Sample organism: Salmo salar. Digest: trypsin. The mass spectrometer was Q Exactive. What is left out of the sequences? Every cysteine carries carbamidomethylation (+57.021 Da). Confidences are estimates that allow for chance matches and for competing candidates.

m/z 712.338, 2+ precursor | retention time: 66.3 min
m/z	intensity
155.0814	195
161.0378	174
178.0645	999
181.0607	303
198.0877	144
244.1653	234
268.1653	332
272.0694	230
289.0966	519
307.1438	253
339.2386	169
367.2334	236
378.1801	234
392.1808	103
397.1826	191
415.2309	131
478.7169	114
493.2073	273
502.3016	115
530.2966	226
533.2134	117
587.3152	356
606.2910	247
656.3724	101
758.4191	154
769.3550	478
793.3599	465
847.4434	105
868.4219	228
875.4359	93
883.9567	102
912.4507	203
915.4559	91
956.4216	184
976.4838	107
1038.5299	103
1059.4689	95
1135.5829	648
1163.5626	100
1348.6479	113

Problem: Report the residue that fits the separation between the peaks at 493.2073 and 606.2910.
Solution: Spacing 113.0837 -> leucine or isoleucine (L/I), residue mass 113.0841.

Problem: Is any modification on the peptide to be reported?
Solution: No modifications to list.

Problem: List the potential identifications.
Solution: CQPGLVYIDACK
Certainty: 99%
Close rivals: none

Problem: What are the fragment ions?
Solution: 307.1438 y2 | 378.1801 y3 | 493.2073 y4 | 606.2910 y5 | 769.3550 y6 | 868.4219 y7 | 1038.5299 y9 | 1135.5829 y10 | 289.0966 b2 | 272.0694 b2-NH3 | 268.1653 int. PGL | 367.2334 int. PGLV | 392.1808 int. YID | 530.2966 int. PGLVY

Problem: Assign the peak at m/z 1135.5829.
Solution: m/z 1135.5829 represents y10, namely the last 10 residues (PGLVYIDACK), charge 1+.

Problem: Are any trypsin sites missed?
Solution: The peptide contains none.